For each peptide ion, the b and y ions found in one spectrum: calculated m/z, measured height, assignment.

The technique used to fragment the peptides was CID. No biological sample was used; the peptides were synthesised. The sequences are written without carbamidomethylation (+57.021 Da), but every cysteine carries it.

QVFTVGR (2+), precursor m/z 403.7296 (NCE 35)
175.119 [119] = y1, 216.632 [34] = y4^2, 228.134 [169] = b2, 232.140 [999] = y2, 290.166 [390] = y5^2, 331.209 [491] = y3, 339.700 [34] = y6^2, 375.203 [186] = b3, 432.257 [423] = y4, 579.325 [525] = y5,
632.340 [17] = b6, 678.393 [51] = y6

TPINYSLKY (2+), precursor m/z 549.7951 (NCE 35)
182.081 [190] = y1, 199.108 [90] = b2, 310.176 [240] = y2, 312.192 [150] = b3, 423.260 [80] = y3, 426.235 [100] = b4, 450.745 [160] = y7^2, 459.258 [150] = b8^2, 499.271 [999] = y8^2, 510.292 [230] = y4,
589.298 [130] = b5, 673.356 [300] = y5, 676.330 [90] = b6, 787.398 [579] = y6, 789.414 [539] = b7, 900.483 [360] = y7, 917.509 [430] = b8, 997.535 [50] = y8

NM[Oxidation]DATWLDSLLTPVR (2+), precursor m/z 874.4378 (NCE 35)
262.086 [30] = b2, 371.240 [639] = y3, 377.113 [70] = b3, 448.150 [100] = b4, 472.288 [999] = y4, 549.197 [90] = b5, 585.372 [450] = y5, 600.343 [10] = y10^2, 698.456 [160] = y6, 735.277 [120] = b6,
743.899 [40] = y13^2, 785.488 [320] = y7, 817.416 [40] = y14^2, 848.361 [200] = b7, 900.515 [629] = y8, 963.388 [160] = b8, 1013.599 [629] = y9, 1050.420 [70] = b9, 1163.504 [230] = b10, 1199.678 [619] = y10,
1276.588 [759] = b11, 1300.726 [430] = y11, 1371.763 [110] = y12, 1377.635 [629] = b12, 1474.688 [10] = b13, 1486.790 [190] = y13, 1573.757 [60] = b14

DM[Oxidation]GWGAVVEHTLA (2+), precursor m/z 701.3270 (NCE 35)
263.070 [120] = b2, 320.091 [120] = b3, 441.246 [107] = y4, 506.170 [266] = b4, 541.785 [40] = y10^2, 549.737 [27] = b10^2, 563.192 [107] = b5, 570.288 [320] = y5, 600.261 [213] = b11^2, 634.229 [559] = b6,
643.814 [932] = y12^2, 656.803 [999] = b12^2, 669.357 [786] = y6, 733.297 [400] = b7, 768.425 [360] = y7, 832.366 [213] = b8, 839.462 [146] = y8, 896.484 [813] = y9, 961.408 [93] = b9, 1082.563 [107] = y10,
1098.467 [67] = b10, 1139.584 [360] = y11, 1199.515 [93] = b11

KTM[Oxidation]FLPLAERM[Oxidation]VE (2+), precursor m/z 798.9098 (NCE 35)
550.265 [77] = y4, 637.338 [230] = b5, 675.849 [77] = b11^2, 679.308 [77] = y5, 725.383 [346] = b12^2, 734.862 [615] = y12^2, 750.345 [115] = y6, 960.482 [999] = y8, 1047.554 [38] = b9, 1073.566 [115] = y9,
1220.634 [115] = y10, 1468.717 [77] = y12

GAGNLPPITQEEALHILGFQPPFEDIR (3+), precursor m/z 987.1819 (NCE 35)
413.214 [40] = b5, 873.446 [90] = y7, 877.975 [20] = b17^2, 1044.050 [80] = b20^2, 1120.571 [30] = y19^2, 1205.595 [30] = y10, 1225.639 [50] = y21^2, 1274.166 [999] = y22^2, 1318.679 [10] = y11, 1330.708 [40] = y23^2,
1336.671 [20] = b25^2

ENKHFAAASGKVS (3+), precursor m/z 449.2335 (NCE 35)
205.118 [115] = y2, 274.656 [38] = y6^2, 310.174 [38] = y7^2, 328.661 [77] = b5^2, 333.213 [38] = y3, 345.693 [154] = y8^2, 364.180 [154] = b6^2, 372.188 [230] = b3, 390.235 [999] = y4, 399.698 [154] = b7^2,
419.227 [845] = y9^2, 435.217 [192] = b8^2, 477.267 [577] = y5, 478.733 [192] = b9^2, 487.756 [77] = y10^2, 507.244 [77] = b10^2, 548.304 [538] = y6, 551.804 [77] = y11^2, 571.291 [154] = b11^2, 619.341 [884] = y7,
620.825 [307] = b12^2, 690.378 [115] = y8

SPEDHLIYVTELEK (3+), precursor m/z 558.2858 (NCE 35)
185.092 [30] = b2, 276.155 [30] = y2, 283.614 [10] = b5^2, 310.169 [30] = y5^2, 314.135 [10] = b3, 340.156 [120] = b6^2, 359.703 [90] = y6^2, 389.239 [100] = y3, 396.698 [709] = b7^2, 429.162 [20] = b4,
441.234 [200] = y7^2, 478.230 [210] = b8^2, 497.776 [80] = y8^2, 518.282 [190] = y4, 527.764 [160] = b9^2, 566.221 [90] = b5, 578.288 [50] = b10^2, 619.330 [709] = y5, 622.848 [50] = y10^2, 642.809 [30] = b11^2,
679.305 [290] = b6, 680.361 [180] = y11^2, 699.351 [30] = b12^2, 718.398 [509] = y6, 744.883 [440] = y12^2, 763.872 [30] = b13^2, 792.389 [370] = b7, 793.409 [280] = y13^2, 881.461 [999] = y7, 955.452 [130] = b8,
994.546 [90] = y8, 1054.520 [30] = b9